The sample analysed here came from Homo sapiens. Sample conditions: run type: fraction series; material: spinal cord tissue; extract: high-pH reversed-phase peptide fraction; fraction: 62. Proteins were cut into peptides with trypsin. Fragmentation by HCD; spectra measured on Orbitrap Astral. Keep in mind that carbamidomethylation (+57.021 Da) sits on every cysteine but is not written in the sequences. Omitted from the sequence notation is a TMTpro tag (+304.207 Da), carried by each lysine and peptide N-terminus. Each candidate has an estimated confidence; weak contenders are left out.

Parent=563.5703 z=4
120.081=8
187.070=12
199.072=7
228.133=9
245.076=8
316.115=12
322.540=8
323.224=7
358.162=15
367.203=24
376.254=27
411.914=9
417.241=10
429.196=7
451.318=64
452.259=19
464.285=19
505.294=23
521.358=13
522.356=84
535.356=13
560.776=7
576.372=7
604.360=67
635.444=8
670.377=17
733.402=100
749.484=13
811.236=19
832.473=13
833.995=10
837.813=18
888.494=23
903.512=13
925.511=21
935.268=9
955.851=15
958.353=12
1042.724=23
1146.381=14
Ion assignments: y1 +K at 451.32, y2 +A at 522.36, y3 +L at 635.44, y4 +N at 749.48, b1 +A at 376.25, b2 +E at 505.29, b3 +V at 604.36, b4 +E at 733.40, b5 +V at 832.47, b6 +A at 903.51, a3 at 576.37, int. AD at 187.07, int. NL at 228.13, int. DE at 245.08, int. ADE at 316.12, int. EVE at 358.16, int. ADEL at 429.20
Sequence: AEVEVADELLENLAK
Posterior probability: 99%
Runners-up: none
Molecular formula: C87[13C]14H169N19[15N]4O33 | Calculated monoisotopic mass: 2250.2604 Da | Mass error: -3.7 ppm | Explained intensity: 60% | Organism: Homo sapiens | Observed mass: 2250.252 Da